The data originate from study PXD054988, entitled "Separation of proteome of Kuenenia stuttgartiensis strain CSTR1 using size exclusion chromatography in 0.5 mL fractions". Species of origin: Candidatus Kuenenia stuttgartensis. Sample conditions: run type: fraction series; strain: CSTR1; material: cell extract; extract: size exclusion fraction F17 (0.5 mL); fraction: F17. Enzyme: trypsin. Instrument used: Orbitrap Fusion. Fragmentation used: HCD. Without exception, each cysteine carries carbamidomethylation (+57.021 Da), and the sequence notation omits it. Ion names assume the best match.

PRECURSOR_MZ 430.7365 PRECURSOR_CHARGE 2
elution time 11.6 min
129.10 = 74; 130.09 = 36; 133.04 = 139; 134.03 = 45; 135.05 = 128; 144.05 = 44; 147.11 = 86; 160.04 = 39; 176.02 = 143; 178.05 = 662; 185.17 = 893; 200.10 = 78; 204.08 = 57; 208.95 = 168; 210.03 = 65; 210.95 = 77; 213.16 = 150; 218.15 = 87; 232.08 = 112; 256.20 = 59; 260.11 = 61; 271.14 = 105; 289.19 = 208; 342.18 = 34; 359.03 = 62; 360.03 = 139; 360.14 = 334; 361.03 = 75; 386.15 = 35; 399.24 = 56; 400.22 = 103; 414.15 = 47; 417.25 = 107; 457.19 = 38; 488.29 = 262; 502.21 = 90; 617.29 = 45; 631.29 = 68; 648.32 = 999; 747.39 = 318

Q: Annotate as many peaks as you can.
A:
- 147.11: y1
- 218.15: y2
- 289.19: y3
- 417.25: y4
- 488.29: y5
- 648.32: y6
- 747.39: y7
- 213.16: b2
- 129.10: y1-H2O
- 130.09: y1-NH3
- 399.24: y4-H2O
- 400.22: y4-NH3
- 631.29: y6-NH3
- 185.17: a2
- 200.10: internal AQ
- 204.08: internal CA-CO
- 232.08: internal CA
- 260.11: internal VC
- 271.14: internal AQA
- 342.18: internal AQAA
- 360.14: internal CAQ
- 133.04: imm C(cam)

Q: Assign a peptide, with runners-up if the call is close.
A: IVCAQAAK (0.99)

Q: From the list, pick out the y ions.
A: y1, y2, y3, y4, y5, y6 and y7.

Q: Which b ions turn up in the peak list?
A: b2.